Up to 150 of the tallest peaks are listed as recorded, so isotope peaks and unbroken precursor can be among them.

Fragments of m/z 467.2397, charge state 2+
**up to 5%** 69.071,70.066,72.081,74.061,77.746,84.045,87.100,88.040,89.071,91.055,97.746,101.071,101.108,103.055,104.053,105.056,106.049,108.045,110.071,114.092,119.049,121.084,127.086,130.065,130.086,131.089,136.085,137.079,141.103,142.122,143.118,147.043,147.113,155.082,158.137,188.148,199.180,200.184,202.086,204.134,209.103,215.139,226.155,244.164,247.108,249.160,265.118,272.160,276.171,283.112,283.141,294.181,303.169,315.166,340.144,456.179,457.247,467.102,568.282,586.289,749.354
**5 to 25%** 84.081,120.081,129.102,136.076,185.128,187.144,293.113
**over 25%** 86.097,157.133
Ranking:
* AIYEYFK	very likely
Modifications: none | Molecular formula: C47H64N8O12 | Share of listed intensity explained: 86% | Cleavages seen: 5 of 6 | Protein's organism: Priestia megaterium | Precursor neutral mass: 932.465 Da | Order not shown by the fragments: A1-I2
Matched peaks:
mz,ion
84.045,imm(E-H2O)
84.081,imm(K-NH3)
86.097,imm(L/I)
87.100,imm(L/I) isotope
101.108,imm(K)
120.081,imm(F)
121.084,imm(F) isotope
129.102,y1-H2O
130.086,y1-NH3
131.089,y1-NH3 isotope
136.076,imm(Y)
137.079,imm(Y) isotope
147.113,y1
157.133,a2
158.137,a2 isotope
185.128,b2
265.118,int(YE-CO)
276.171,y2-H2O
293.113,int(YE)
294.181,y2
456.179,int(YEY)
457.247,y3
568.282,y4-H2O
586.289,y4
749.354,y5

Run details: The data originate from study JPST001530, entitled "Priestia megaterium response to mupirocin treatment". Biological source: Priestia megaterium NBRC 15308 = ATCC 14581. Experimental condition: strain: NBRC 15308 (ATCC 14581). Proteins were proteolysed with trypsin. MS instrument: Q Exactive.